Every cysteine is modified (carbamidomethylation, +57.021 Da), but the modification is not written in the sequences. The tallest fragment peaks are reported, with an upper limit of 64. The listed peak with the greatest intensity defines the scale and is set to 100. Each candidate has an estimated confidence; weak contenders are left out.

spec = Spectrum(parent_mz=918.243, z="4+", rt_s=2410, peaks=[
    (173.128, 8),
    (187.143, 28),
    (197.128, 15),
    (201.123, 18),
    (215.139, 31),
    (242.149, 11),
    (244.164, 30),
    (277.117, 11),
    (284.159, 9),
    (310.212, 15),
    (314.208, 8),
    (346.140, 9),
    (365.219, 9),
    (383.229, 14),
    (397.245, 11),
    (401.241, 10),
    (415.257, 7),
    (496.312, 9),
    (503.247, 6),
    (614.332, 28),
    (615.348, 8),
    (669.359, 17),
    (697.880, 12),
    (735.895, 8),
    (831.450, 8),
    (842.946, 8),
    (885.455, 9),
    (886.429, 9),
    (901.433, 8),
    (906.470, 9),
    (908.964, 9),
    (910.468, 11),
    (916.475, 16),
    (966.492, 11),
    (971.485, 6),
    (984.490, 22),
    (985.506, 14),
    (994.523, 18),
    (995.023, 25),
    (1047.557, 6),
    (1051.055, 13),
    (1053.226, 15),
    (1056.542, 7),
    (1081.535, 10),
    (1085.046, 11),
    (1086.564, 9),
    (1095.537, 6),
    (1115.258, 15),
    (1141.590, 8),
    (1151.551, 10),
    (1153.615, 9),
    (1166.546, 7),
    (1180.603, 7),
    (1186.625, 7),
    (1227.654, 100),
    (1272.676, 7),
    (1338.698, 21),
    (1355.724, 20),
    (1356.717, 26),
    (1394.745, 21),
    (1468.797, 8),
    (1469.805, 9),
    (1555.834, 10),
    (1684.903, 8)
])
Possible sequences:
1. ITLSVTQSKPQTGEVIGVFESIQPSDTDLGAKVPK 90%
Modifications: none | Formula: C162H269N41O55 | Calculated monoisotopic mass: 3668.9513 Da | Share of listed intensity explained: 62% | Bonds covered: 13 of 34 | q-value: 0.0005 | Observed mass: 3668.943 Da | Order not fixed by the main ion series: I1-T2, L3-S4, V5-K9, P10-E14, G17-V18, P24-V33, P34-K35
Marked peaks: y12 1227.654, b2 215.139, y2 244.164, a2 187.143, y12++ 614.332, y26++ 1356.717, y19++ isotope 995.023, y13-NH3 1338.698, y13 1355.724, int LS 201.123, y19++ 994.523, y13-H2O++ 669.359, y17++ 916.475, b2-H2O 197.128, b3-H2O 310.212, y19-H2O++ 985.506, y20++ 1051.055, int IQ 242.149, b4-H2O 397.245, int FE 277.117, y15 1555.834, int TLSV 401.241, y14 isotope 1469.805, b5-H2O 496.312, y14 1468.797, int LS-CO 173.128, b14++ 735.895, y16++ 842.946, y16 1684.903, b4 415.257

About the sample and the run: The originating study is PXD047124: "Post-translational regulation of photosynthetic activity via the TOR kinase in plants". The sample was taken from Nicotiana benthamiana. Experimental condition: material: leaf. The peptides come from proteins digested with trypsin. The peptide ions were fragmented by HCD; the mass spectrometer was Q Exactive.